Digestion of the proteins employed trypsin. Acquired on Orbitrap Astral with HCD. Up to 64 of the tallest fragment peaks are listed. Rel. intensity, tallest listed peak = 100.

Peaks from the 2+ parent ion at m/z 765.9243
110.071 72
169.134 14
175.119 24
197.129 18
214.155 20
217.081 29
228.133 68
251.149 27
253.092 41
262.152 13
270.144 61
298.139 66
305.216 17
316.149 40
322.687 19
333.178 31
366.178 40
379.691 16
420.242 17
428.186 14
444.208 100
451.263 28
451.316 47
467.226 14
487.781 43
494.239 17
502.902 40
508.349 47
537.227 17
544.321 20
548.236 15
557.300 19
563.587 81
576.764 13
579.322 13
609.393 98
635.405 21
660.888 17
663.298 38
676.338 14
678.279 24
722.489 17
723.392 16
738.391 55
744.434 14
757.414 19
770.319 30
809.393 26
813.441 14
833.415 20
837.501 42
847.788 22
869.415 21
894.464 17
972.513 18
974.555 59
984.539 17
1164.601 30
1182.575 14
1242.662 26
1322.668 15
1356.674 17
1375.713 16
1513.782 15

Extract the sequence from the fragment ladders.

The precursor ion (m/z 765.9243, charge 2+) has a neutral mass of 1529.834 Da.

y ions read from the C-terminal end; the starting point is water plus a proton (19.018):
y1 451.316: +432.298 = K(+304.21)
y2 508.349: +57.033 = G
y3 609.393: +101.044 = T
y5 837.501: +228.108 = possibly D + L/I, or E + V, or M + P (order not shown)
y6 974.555: +137.054 = H
Last y -> MH+ (whole peptide): 556.29 = a stretch that the mass alone does not identify

Start at 1.007 (a proton) and follow the b series from the N-terminus:
b2 217.081: +216.074 = possibly D + T, or E + S (order not shown)
b3 316.149: +99.068 = V
b4 444.208: +128.059 = Q
b5 557.300: +113.092 = L/I
b7 809.393: +252.093 = possibly D + H (order not shown)

b 809.393 plus y 837.501 differs from the neutral mass plus two protons by 115.05 = D
b 809.393 plus y 609.393 differs from the neutral mass plus two protons by 113.06 = L/I

Sequence with mass gaps: [216.074]VQLHDLTGK[TMTpro]. Each L may be isoleucine.

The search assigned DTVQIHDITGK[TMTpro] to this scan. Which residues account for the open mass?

- DT: calculated 216.075, observed 216.074
Whole peptide: calculated 1529.837 Da, measured 1529.834.

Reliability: very strong, 99%
What each peak is:
  444.208 b4
  609.393 y3
  110.071 immonium H
  298.139 b3-H2O
  974.555 y6
  451.316 y1
  508.349 y2
  487.781 y6++
  837.501 y5
  366.178 int(IHD)
  316.149 b3
  217.081 b2
  809.393 b7
  544.321 y7++
  757.414 prec-NH3++
  557.300 b5
  467.226 int(HDIT)
  676.338 b6-H2O